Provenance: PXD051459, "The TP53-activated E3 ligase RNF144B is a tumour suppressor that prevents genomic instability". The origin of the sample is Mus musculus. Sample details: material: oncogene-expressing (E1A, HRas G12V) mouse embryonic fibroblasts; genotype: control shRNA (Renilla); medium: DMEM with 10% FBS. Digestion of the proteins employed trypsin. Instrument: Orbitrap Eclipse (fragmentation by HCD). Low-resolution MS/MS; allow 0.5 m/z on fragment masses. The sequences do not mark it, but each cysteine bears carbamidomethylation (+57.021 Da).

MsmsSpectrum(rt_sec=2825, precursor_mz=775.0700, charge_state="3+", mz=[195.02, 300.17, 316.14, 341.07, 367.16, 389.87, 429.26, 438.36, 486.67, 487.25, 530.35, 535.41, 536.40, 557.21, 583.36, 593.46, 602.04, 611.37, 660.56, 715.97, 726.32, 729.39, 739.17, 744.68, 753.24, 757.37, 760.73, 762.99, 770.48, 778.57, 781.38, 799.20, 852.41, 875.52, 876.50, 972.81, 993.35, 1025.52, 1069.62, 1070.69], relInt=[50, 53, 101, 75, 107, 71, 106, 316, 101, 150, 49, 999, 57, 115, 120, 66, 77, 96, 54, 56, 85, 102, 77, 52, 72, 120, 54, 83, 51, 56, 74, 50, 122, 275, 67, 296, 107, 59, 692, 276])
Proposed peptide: GPVAGTGASTPEGTAPPPPTAPAPPK (0.90)
Mods: none
Calculated mass: 2322.1856 Da
Error: +1.1 ppm
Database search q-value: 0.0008
Protein match: Nonsense-mediated mRNA decay factor SMG9 (Smg9, Q9DB90)
What each peak is: 778.57 y8, 389.87 y8++, 875.52 y9, 438.36 y9++, 487.25 y10++, 1069.62 y11, 535.41 y11++, 762.99 y16++, 611.37 b8, 1025.52 b12, 593.46 b8-H2O, 781.38 b10-H2O, 715.97 b17-H2O++, 583.36 a8 or b14-H2O++, 876.50 y9 13C, 1070.69 y11 13C